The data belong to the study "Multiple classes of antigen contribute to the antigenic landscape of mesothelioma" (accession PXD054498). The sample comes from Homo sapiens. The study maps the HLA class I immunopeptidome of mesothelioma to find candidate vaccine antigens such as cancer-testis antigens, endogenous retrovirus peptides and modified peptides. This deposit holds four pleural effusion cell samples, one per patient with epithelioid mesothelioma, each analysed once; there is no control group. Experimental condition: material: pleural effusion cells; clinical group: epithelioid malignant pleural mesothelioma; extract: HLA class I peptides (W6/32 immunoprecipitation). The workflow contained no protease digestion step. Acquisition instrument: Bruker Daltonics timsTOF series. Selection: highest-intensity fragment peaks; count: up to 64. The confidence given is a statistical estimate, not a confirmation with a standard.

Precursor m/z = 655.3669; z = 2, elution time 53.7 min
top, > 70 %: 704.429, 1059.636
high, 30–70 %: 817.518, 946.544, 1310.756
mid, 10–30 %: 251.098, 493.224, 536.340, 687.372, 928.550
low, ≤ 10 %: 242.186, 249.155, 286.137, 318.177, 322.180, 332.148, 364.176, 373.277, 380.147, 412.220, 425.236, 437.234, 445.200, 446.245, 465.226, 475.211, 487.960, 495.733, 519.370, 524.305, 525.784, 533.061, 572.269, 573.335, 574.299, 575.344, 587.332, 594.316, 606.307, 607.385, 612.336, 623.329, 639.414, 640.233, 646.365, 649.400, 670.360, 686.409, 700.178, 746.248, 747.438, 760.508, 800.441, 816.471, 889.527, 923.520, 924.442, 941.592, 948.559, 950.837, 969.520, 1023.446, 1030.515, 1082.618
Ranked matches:
#1 SYIELPAYLKL	0.99
Intensity explained: 62%; Cleavages seen: 7 of 10; Neutral mass: 1308.719 Da; Residues the ladder does not order: S1-Y2, L9-L11
Explained peaks:
704.43: y6
1059.64: y9
946.54: y8
817.52: y7
493.22: b4
251.10: b2
536.34: y4
928.55: y8-H2O
606.31: b5
573.34: int. PAYLK
646.37: prec-H2O++
607.39: y5
475.21: b4-H2O
373.28: y3
465.23: a4
242.19: y2-H2O
364.18: b3